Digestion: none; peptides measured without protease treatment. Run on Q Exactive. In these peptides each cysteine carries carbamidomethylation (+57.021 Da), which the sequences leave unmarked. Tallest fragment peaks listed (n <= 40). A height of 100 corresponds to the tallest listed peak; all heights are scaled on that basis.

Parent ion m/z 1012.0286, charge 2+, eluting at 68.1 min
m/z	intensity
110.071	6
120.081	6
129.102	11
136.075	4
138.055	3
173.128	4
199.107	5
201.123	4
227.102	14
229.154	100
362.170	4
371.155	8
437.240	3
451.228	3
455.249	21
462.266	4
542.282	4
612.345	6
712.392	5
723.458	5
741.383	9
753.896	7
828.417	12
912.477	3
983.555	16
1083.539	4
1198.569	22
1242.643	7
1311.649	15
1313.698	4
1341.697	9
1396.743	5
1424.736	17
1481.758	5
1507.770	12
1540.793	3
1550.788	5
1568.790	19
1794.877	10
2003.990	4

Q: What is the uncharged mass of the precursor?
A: 2022.043 Da, the result of (m/z minus 1.00728) times 2.

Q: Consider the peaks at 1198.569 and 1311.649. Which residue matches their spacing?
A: The difference is 113.080, which corresponds to leucine or isoleucine (L/I), residue mass 113.084.

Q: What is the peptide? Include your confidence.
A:
  RIQVDESPSADLLGSPEPL - 90%

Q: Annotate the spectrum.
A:
* 229.15 = y2+
* 455.25 = y4+
* 542.28 = y5+
* 712.39 = y7+
* 612.35 = b5+
* 741.38 = b6+
* 828.42 = b7+
* 1083.54 = b10+
* 1198.57 = b11+
* 1311.65 = b12+
* 1424.74 = b13+
* 1481.76 = b14+
* 1568.79 = b15+
* 1794.88 = b17+
* 437.24 = y4-H2O+
* 1550.79 = b15-H2O+
* 1396.74 = a13+
* 1540.79 = a15+
* 199.11 = int(PE-CO)
* 227.10 = int(PE)
* 371.16 = int(PSAD)

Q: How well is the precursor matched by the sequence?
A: The mass error is +7.8 ppm, as the calculated m/z is 1012.0208.

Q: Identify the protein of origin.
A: Mitochondrial antiviral-signaling protein (Mavs, Q8VCF0), residues 440 to 458.

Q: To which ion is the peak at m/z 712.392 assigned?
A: The peak at m/z 712.392 is the ion y7+, which here means the last 7 residues (LGSPEPL), charge 1+.

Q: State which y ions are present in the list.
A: y2, y4, y5 and y7.